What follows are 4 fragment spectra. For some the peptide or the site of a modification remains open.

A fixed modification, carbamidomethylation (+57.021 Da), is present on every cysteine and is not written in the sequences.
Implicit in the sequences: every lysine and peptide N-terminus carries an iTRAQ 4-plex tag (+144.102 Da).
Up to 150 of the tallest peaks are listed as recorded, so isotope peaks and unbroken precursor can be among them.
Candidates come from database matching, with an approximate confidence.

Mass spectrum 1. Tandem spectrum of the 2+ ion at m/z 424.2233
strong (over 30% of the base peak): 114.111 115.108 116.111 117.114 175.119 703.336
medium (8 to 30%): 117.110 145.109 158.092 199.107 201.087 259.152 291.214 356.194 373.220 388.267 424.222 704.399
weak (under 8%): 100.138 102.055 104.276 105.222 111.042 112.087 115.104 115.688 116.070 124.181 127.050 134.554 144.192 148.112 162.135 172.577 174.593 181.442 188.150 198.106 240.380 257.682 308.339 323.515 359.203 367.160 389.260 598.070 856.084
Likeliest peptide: none found

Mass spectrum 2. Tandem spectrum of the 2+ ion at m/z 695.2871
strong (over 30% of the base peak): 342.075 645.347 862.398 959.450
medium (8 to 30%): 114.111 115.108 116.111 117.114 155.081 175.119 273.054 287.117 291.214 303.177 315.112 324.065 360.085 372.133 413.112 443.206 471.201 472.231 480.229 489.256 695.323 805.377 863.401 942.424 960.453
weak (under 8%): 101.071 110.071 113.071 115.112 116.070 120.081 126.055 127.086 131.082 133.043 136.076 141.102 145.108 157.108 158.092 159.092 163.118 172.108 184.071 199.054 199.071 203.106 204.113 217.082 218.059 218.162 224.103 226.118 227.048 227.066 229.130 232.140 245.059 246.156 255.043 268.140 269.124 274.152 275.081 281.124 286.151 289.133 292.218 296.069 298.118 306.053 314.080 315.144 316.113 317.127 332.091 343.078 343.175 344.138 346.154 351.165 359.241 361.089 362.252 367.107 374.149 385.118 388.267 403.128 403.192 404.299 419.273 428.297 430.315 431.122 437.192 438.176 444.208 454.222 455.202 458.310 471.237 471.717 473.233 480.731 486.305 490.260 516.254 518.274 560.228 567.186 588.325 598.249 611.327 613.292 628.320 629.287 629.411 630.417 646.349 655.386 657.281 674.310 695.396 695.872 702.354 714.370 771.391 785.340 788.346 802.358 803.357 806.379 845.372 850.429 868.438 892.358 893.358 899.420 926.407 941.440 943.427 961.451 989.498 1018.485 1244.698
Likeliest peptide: not identified

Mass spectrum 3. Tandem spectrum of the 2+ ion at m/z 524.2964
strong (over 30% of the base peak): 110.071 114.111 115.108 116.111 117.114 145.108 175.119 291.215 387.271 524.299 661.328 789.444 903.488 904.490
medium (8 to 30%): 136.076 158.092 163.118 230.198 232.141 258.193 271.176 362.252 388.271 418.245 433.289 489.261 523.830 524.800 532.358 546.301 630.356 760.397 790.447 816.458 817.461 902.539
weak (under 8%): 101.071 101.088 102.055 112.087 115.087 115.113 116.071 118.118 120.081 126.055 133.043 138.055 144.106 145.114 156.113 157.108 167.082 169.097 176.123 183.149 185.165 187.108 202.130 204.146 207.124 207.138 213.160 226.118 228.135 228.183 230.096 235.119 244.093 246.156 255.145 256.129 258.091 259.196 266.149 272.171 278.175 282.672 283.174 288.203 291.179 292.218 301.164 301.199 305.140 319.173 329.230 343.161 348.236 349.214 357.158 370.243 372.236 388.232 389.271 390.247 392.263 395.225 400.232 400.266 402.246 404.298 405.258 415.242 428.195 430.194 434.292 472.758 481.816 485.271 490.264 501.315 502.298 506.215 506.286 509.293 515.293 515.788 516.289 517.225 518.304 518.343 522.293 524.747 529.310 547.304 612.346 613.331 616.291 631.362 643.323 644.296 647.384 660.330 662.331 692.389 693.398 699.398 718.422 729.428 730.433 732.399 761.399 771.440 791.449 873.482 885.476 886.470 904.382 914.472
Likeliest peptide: SSVAHMK (very low); else SSVMRPAR (very low)
The evidence is split between these peptides.
Ion assignments under the best match:
mz,ion
110.07,imm H
114.11,reporter
115.11,reporter
115.11,reporter
116.11,reporter
117.11,reporter
118.12,reporter M+1
204.15,a1
232.14,b1
291.18,a2
291.22,y1
292.22,y1 M+1
301.16,b2-H2O
319.17,b2
390.25,a3
400.23,b3-H2O
418.25,b3
515.29,p-H2O²⁺
515.79,p-NH3²⁺
516.29,p-NH3²⁺ M+1
524.30,p²⁺
524.80,p²⁺ M+1
612.35,y4-H2O
613.33,y4-NH3
630.36,y4
631.36,y4 M+1
729.43,y5
730.43,y5 M+1
816.46,y6
817.46,y6 M+1

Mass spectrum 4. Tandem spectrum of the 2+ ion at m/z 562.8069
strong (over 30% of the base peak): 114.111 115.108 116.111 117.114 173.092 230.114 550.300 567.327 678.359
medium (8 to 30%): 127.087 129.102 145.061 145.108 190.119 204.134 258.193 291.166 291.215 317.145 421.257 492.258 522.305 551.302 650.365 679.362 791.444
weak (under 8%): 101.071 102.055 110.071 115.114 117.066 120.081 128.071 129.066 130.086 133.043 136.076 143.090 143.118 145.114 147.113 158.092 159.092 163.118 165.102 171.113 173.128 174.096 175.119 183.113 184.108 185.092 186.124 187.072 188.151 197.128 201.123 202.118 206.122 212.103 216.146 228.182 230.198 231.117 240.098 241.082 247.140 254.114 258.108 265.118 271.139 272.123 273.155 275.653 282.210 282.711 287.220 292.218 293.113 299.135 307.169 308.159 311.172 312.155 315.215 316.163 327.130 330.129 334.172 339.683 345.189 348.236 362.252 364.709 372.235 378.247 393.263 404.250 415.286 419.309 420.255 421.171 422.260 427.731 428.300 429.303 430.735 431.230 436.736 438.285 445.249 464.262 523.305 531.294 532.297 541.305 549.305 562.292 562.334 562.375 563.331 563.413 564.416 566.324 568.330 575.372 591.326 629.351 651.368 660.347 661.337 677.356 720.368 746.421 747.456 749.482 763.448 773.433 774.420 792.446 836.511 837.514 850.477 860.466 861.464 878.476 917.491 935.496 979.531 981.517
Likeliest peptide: unassigned

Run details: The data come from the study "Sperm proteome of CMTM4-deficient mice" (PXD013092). Derived from Mus musculus. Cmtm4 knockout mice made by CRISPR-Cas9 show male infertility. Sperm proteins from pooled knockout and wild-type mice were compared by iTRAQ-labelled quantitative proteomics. Experimental condition: material: sperm; itraq mix: Cmtm4 knockout and wild type. Proteins were cut into peptides with trypsin. Which instrument? Q Exactive.